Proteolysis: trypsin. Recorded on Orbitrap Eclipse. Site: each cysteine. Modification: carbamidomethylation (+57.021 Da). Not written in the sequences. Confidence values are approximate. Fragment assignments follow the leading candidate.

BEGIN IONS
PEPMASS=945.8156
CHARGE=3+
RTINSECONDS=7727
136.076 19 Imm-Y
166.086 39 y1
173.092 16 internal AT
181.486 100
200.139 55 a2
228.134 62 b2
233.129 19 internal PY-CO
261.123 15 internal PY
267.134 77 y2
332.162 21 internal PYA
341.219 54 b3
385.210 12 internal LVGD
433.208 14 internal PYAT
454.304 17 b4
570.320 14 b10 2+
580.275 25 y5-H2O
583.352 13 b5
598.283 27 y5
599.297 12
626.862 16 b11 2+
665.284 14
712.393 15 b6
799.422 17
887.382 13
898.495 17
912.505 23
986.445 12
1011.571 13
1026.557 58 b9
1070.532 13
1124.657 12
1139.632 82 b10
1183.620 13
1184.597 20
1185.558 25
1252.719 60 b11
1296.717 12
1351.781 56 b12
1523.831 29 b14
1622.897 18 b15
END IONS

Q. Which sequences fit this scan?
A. NIILEEGKEILVGDVGQTVDDPYATF - 99%

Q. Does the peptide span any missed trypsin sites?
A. The peptide has 1, after K8.